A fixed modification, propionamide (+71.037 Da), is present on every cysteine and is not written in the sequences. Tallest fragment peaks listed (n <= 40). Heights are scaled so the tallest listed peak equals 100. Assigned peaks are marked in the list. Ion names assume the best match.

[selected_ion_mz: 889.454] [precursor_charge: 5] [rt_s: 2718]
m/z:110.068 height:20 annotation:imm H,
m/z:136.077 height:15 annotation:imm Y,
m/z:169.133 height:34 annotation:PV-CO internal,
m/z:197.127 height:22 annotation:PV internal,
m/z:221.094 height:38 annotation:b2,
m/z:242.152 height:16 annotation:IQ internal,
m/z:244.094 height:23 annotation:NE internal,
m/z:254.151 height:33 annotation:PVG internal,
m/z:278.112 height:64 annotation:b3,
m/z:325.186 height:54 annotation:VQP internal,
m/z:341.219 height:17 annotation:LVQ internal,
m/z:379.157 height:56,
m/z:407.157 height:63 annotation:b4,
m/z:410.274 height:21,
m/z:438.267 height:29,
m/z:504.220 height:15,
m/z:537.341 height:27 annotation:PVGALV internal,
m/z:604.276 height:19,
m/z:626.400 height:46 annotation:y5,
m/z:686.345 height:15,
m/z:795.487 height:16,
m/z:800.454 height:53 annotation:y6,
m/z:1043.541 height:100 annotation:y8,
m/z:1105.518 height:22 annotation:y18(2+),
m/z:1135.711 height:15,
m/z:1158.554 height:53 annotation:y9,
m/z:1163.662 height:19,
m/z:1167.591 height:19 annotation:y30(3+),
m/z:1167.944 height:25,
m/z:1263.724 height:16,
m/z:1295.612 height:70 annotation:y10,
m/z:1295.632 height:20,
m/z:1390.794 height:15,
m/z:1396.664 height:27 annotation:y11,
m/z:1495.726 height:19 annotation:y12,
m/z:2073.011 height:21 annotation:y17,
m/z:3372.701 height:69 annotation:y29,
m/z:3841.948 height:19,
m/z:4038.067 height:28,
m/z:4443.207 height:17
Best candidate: YGGEPVGALVQPSLRPLMPSIAHAMFLDVTHDNECPIQLR
Estimated confidence: 0.90
Elemental formula: C197H312N54O57S3
Calculated mass: 4442.2338 Da
Share of listed intensity explained: 73%
Bonds covered: 14 of 39
Source protein: Glycogen debranching enzyme (agla, A0A8C4DB78)
Protein's organism: Dicentrarchus labrax
Order taken from the database: Y1-G2, P5-V10, P12-A22, A24-D28, N33-E34, P36-R40

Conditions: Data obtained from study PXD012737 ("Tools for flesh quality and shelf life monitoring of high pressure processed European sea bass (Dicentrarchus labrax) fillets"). The biological material was derived from Dicentrarchus labrax. The sample: run type: pooled QC. Proteolytic enzyme: trypsin. The mass spectrometer used for acquisition was TripleTOF 5600.